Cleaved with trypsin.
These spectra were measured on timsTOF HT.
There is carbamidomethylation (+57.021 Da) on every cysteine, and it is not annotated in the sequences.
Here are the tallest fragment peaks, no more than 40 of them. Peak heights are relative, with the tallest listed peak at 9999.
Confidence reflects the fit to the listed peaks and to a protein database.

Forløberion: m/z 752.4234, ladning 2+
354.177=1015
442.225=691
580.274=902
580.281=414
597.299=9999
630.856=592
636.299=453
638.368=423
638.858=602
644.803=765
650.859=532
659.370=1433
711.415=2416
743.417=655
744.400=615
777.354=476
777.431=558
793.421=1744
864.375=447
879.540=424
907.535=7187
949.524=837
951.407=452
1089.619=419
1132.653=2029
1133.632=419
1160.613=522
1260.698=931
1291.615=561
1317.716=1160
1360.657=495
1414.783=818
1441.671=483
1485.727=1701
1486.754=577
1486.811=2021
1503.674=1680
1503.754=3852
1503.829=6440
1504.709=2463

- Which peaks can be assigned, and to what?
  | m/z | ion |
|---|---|
| 354.177 | y4-H2O |
| 442.225 | b4 |
| 580.274 | y7-NH3 |
| 597.299 | y7 |
| 630.856 | b12^2+ |
| 638.368 | y13^2+ |
| 650.859 | b13-NH3^2+ |
| 659.370 | b13^2+ |
| 711.415 | b6 |
| 743.417 | prec-H2O^2+ |
| 793.421 | y9 |
| 879.540 | a8 |
| 907.535 | b8 |
| 949.524 | y10 |
| 1132.653 | b11 |
| 1260.698 | b12 |
| 1317.716 | b13 |
| 1414.783 | b14 |
| 1503.829 | prec |

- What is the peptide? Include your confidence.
  VEVNLRPVPGAQGPA
Probability correct: 0.99
Also possible: none found